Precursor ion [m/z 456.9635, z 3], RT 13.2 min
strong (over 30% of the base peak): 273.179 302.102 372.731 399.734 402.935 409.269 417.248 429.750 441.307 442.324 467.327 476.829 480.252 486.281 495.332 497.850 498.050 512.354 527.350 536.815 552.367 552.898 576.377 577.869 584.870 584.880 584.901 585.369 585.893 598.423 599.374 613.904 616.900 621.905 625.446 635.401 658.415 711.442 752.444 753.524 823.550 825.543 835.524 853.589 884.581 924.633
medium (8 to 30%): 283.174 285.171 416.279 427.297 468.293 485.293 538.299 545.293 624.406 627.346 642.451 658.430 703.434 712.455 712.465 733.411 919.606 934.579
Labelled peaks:
273.179  y5++
417.248  y4+
485.293  b4+
576.377  b10++
584.880  y10++
658.430  y6+
711.442  b6+
884.581  y8+
Likeliest peptide: TVQRLLLKAKAQ - 90%
PTMs: none | Formula: C61H113N19O16 | Mass error: +5.4 ppm | Cleavages seen: 6 of 11 | Protein: BOS complex subunit NCLN (Ncln, Q8VCM8) | Protein's organism: Mus musculus | Stretches of unproven order: T1-V2, Q3-R4, A9-K10, A11-Q12

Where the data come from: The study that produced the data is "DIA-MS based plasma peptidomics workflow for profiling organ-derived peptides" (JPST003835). Organism: Mus musculus. Was there a digestion step? No, the peptides were measured without protease treatment. Spectra from timsTOF HT.